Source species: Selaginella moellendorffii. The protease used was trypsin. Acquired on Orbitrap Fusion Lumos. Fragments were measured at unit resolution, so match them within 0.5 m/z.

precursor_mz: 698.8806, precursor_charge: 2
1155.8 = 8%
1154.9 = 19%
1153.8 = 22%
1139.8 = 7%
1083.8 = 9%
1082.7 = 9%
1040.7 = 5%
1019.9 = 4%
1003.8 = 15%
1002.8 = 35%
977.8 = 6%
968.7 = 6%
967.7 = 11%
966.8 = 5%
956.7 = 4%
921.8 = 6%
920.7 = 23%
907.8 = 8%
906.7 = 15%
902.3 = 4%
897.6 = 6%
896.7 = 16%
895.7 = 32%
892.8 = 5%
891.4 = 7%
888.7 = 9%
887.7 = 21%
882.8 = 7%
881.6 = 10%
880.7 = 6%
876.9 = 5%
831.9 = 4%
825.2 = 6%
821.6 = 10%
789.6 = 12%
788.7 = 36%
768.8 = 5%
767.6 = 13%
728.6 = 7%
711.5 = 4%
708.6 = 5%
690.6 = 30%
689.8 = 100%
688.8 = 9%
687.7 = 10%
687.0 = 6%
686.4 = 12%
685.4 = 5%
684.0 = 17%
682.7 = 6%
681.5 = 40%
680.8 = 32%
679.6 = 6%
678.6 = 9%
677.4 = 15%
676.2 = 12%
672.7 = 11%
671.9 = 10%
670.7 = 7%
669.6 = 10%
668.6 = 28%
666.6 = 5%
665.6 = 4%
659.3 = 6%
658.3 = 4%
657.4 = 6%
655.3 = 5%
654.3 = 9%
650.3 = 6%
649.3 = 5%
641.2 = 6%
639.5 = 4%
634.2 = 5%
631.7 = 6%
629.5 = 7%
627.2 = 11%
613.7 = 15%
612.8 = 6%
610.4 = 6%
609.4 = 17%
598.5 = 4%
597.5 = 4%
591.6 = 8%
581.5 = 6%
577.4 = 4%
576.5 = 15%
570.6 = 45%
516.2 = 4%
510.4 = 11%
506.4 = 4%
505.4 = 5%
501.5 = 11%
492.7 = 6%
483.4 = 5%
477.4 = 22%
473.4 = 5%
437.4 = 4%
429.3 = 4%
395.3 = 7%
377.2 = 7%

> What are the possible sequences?
GSIHDVVLVGGSTR
Conf.: 0.99
Lower-ranked matches: none

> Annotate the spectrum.
b4+ at 395.3, y5+ at 477.4, b5+ at 510.4, y11++ at 570.6, y6+ at 576.5, y6+ iso1 at 577.4, a6+ at 581.5, b6-H2O+ at 591.6, b6+ at 609.4, b6+ iso1 at 610.4, y12++ at 627.2, b7+ at 708.6, y8+ at 788.7, y8+ iso1 at 789.6, b8+ at 821.6, y9+ at 887.7, y9+ iso1 at 888.7, b9+ at 920.7, b9+ iso1 at 921.8, b10+ at 977.8, y10+ at 1002.8, y10+ iso1 at 1003.8, y11+ at 1139.8

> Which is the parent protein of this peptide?
Uncharacterized protein (SELMODRAFT_443126, D8RYS9), residues 333 to 346 (other genes whose proteins hold it: 1).

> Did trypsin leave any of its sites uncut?
No.

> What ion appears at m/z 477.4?
Ion y5+ is the peak at m/z 477.4: the last 5 residues (GGSTR), charge 1+.